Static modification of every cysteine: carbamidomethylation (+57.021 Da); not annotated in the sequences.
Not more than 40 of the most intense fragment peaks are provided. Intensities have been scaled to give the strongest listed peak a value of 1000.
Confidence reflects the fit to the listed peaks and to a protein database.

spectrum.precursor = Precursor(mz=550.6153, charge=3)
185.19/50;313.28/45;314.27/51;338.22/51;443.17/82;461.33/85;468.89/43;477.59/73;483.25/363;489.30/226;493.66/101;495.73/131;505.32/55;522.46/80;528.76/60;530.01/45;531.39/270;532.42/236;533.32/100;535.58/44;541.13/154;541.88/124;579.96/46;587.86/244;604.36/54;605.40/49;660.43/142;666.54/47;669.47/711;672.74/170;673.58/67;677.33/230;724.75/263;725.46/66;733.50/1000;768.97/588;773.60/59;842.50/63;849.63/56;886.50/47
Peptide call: IAQYLATVEEYHGR
P(correct): 0.99
Mass error: +1.9 ppm
Matched intensity: 58%
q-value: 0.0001
Organism: Staphylococcus aureus
Peak identities: 313.28 is b(3), 489.30 is y(12)³⁺, 495.73 is y(8)²⁺ or b(9)²⁺, 531.39 is y(9)²⁺, 587.86 is y(10)²⁺, 660.43 is b(6), 669.47 is y(11)²⁺, 724.75 is y(12)-H2O²⁺ or y(12)-NH3²⁺, 733.50 is y(12)²⁺, 768.97 is y(13)²⁺, 842.50 is b(8)-H2O

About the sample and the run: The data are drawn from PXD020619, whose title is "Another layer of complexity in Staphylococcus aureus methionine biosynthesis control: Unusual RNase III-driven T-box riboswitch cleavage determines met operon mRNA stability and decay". Organism of origin: Staphylococcus aureus subsp. aureus str. Newman. The peptides result from digestion with trypsin. How were the ions fragmented? By CID. Fragment m/z values are accurate only to about 0.5.